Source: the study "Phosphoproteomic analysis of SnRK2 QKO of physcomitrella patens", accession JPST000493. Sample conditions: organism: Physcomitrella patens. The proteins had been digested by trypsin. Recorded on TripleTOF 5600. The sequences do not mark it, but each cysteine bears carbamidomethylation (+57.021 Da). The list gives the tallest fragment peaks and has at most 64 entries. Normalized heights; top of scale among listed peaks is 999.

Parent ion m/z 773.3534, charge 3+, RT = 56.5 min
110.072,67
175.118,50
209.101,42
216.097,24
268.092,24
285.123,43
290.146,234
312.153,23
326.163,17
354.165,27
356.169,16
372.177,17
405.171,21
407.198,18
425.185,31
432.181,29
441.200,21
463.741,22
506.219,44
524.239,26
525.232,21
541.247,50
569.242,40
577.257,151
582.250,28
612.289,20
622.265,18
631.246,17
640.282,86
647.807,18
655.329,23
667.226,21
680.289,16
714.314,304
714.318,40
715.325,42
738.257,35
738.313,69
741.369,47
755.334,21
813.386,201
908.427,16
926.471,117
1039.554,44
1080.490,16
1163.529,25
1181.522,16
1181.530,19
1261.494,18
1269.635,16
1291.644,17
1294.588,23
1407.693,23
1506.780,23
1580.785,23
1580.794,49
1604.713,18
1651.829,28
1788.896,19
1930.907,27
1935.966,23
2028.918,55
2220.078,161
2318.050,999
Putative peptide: SQS[Phospho]FHAPVDETLIVHATDDR
Est. probability: 0.80
Alternative assignments: S[Phospho]QSFHAPVDETLIVHATDDR (0.20)
Same sequence; the site is what is uncertain.
Matched peaks, assuming the first:
110.072,67 = imm H
175.118,50 = y1
209.101,42 = ?
216.097,24 = b2
268.092,24 = ?
285.123,43 = b3-H3PO4
290.146,234 = y2
312.153,23 = ?
326.163,17 = ?
354.165,27 = ?
356.169,16 = ?
372.177,17 = ?
405.171,21 = y3
407.198,18 = y7²⁺
425.185,31 = ?
432.181,29 = b4-H3PO4
441.200,21 = internal PVDE
463.741,22 = y8²⁺
506.219,44 = y4
524.239,26 = ?
525.232,21 = ?
541.247,50 = ?
569.242,40 = b5-H3PO4
577.257,151 = y5
582.250,28 = ?
612.289,20 = ?
622.265,18 = ?
631.246,17 = b11-H2O²⁺
640.282,86 = b6-H3PO4
647.807,18 = b12-H3PO4²⁺
655.329,23 = internal PVDETL
667.226,21 = b5
680.289,16 = ?
714.314,304 = ?
714.318,40 = y6
715.325,42 = ?
738.257,35 = b6
738.313,69 = ?
741.369,47 = ?
755.334,21 = ?
813.386,201 = y7
908.427,16 = ?
926.471,117 = y8
1039.554,44 = y9
1080.490,16 = b10-H3PO4
1163.529,25 = ?
1181.522,16 = b11-H3PO4
1181.530,19 = ?
1261.494,18 = b11-H2O
1269.635,16 = y11
1291.644,17 = ?
1294.588,23 = b12-H3PO4
1407.693,23 = b13-H3PO4
1506.780,23 = b14-H3PO4
1580.785,23 = ?
1580.794,49 = y14
1604.713,18 = b14
1651.829,28 = y15
1788.896,19 = y16
1930.907,27 = b18-H3PO4
1935.966,23 = y17
2028.918,55 = b18
2220.078,161 = ?
2318.050,999 = precursor